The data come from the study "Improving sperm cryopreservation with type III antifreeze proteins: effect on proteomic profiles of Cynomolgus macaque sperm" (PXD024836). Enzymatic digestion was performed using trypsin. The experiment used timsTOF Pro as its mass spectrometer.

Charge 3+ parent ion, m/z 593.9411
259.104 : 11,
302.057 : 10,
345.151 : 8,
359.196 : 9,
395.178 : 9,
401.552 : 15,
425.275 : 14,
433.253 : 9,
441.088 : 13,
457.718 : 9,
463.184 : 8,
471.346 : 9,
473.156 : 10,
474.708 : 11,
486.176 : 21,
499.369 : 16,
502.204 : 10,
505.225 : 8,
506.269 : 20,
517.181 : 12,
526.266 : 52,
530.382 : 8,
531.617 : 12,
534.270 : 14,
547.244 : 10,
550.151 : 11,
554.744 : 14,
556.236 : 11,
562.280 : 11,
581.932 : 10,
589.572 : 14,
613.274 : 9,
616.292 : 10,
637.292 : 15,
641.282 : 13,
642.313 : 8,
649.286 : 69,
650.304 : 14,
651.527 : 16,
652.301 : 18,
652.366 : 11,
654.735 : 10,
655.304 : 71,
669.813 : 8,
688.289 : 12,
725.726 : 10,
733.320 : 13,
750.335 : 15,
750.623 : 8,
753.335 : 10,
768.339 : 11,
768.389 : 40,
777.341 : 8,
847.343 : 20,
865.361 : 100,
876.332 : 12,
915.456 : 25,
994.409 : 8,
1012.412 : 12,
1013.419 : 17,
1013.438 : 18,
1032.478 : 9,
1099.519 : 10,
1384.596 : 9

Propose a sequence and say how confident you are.
RTEFDTDFLEFMTK
ID confidence: 99%

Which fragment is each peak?
505.225 int DFLE; 526.266 y4; 554.744 b9-NH3++; 637.292 y5-H2O; 649.286 b5; 655.304 y5; 750.335 b6; 768.389 y6; 847.343 b7-H2O; 865.361 b7; 915.456 y7; 994.409 b8-H2O; 1384.596 b11-NH3

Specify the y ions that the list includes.
y4, y5, y6 and y7.

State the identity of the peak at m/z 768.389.
The ion y6 accounts for m/z 768.389: the last 6 residues (LEFMTK), charge 1+.

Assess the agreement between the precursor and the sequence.
Error in ppm: -9.6 (calculated m/z 593.9468).